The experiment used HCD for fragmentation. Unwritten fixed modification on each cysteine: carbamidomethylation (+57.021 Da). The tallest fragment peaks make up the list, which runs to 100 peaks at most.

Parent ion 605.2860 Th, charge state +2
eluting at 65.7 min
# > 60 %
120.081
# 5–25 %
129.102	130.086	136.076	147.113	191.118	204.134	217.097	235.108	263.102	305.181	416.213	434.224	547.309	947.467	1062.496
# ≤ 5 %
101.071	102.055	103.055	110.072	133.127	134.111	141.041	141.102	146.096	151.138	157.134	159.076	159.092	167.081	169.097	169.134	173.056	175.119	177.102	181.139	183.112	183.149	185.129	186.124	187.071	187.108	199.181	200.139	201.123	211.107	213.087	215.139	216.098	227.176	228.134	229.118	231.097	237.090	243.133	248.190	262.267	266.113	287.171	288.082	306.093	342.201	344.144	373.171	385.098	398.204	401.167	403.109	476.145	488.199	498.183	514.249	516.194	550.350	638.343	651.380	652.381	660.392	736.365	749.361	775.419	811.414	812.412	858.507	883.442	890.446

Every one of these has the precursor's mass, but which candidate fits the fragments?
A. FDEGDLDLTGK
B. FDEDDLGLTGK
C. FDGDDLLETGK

Answer C: FDGDDLLETGK. Totals of matched b and y ions: 6 for A, 6 for B and 11 for C.

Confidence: 99%
Ions assigned: 147.113 (y1), 204.134 (y2), 305.181 (y3), 434.224 (y4), 547.309 (y5), 660.392 (y6), 775.419 (y7), 890.446 (y8), 947.467 (y9), 1062.496 (y10), 263.102 (b2), 129.102 (y1-H2O), 130.086 (y1-NH3), 186.124 (y2-H2O), 187.108 (y2-NH3), 287.171 (y3-H2O), 416.213 (y4-H2O), 235.108 (a2), 159.076 (int. TG), 173.056 (int. DG), 199.181 (int. LL-CO), 201.123 (int. DL-CO), 213.087 (int. ET-H2O), 215.139 (int. LE-CO), 227.176 (int. LL), 229.118 (int. DL), 231.097 (int. ET), 243.133 (int. LE), 288.082 (int. DGD), 342.201 (int. DLL), 344.144 (int. DDL), 401.167 (int. GDDL), 403.109 (int. DGDD), 102.055 (immonium E), 120.081 (immonium F)